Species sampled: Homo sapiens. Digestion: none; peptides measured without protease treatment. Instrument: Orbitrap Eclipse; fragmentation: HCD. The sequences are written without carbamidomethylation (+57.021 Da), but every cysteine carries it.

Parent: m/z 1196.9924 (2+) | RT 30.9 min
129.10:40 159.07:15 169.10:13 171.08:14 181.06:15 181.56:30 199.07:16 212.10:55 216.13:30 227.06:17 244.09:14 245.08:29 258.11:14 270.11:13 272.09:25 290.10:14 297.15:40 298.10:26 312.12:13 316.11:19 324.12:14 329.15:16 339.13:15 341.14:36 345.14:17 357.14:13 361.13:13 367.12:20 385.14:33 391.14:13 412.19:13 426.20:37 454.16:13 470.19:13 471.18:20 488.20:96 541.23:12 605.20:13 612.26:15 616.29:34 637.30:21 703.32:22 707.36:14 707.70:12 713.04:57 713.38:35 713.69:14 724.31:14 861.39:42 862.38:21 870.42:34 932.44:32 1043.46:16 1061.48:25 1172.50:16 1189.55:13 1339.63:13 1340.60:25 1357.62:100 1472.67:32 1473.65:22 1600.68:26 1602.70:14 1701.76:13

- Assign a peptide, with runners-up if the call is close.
    EDASSDSTGADPAQEAGTSKPNEE | confident

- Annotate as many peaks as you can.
  159.07 = internal AS; 169.10 = internal PA; 212.10 = internal PN; 216.13 = internal SK; 227.06 = b2-H2O; 244.09 = internal NE; 245.08 = b2; 258.11 = internal QE; 297.15 = internal PAQ; 298.10 = b3-H2O; 316.11 = b3; 329.15 = internal AQE; 341.14 = internal PNE; 345.14 = internal TGAD; 385.14 = b4-H2O; 391.14 = y3; 426.20 = internal PAQE; 470.19 = y4-H2O; 471.18 = y4-NH3; 488.20 = y4; 605.20 = b6; 616.29 = y5; 703.32 = y6; 861.39 = y8; 932.44 = y9; 1043.46 = y10-H2O; 1061.48 = y10; 1172.50 = y11-NH3; 1189.55 = y11; 1339.63 = y13-H2O; 1340.60 = y13-NH3; 1357.62 = y13; 1472.67 = y14; 1600.68 = y16; 1701.76 = y17